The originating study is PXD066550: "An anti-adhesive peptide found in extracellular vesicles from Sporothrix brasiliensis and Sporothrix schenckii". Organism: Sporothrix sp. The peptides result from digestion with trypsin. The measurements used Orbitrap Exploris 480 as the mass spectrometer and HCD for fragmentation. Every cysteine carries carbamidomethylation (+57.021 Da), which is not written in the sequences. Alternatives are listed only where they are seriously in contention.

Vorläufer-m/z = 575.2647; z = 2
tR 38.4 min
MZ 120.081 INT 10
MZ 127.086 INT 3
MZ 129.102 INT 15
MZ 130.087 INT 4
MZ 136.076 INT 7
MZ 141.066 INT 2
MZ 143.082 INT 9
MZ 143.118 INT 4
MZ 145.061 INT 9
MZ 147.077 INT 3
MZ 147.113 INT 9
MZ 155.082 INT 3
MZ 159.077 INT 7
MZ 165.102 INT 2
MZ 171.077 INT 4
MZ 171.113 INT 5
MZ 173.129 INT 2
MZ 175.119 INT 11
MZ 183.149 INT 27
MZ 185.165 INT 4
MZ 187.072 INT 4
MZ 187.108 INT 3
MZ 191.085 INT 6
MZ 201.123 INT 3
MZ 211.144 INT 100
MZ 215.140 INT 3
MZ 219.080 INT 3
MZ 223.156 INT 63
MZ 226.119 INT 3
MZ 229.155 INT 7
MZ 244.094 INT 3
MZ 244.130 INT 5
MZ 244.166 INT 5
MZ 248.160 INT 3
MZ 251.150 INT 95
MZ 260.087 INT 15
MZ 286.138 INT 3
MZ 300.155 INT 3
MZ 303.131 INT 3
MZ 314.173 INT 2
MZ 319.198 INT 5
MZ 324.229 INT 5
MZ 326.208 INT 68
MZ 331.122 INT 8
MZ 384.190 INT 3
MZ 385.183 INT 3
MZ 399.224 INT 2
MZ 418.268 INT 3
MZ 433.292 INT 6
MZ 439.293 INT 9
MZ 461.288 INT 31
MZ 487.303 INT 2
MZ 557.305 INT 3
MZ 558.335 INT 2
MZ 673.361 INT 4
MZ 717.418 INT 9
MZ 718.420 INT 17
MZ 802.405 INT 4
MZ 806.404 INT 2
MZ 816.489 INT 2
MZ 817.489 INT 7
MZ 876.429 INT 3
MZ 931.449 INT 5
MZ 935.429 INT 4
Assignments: 175.12 (y1 +R), 487.30 (y5), 673.36 (y7 +AD), 802.41 (y8 +E), 931.45 (y9 +E), 219.08 (b2 +SM), 191.09 (a2)
Best match: SMEEADALAGR
Chance of being right: 55%
Also possible: TGDGDIDDLTK, 15%; something else, 30%
The fragments do not clearly separate these candidates.
Precursor neutral mass: 1148.515 Da